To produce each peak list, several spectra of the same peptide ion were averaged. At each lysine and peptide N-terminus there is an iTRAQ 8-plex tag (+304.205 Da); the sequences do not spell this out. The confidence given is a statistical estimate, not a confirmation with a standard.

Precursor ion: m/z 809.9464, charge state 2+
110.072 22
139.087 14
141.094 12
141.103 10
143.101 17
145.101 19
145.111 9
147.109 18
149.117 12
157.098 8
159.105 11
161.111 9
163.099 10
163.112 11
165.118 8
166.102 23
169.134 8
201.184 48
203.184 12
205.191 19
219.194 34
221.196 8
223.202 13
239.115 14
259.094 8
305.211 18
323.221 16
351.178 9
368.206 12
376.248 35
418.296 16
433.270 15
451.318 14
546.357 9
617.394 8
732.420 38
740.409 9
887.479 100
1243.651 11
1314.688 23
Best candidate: AGLADPNRPIGSF
P(correct): 0.90
Also possible: none found
PTMs: only the fixed ones
Elemental formula: C65[13C]7H115N20[15N]O21
Explained intensity: 35%
Species: Escherichia coli
Identified fragments: 887.479: y8, 1243.651: y12, 376.248: b1, 433.270: b2, 546.357: b3, 617.394: b4, 732.420: b5, 368.206: int(PNR), 305.211: tag ion

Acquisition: The sample derives from Escherichia coli. The fragments were produced by HCD.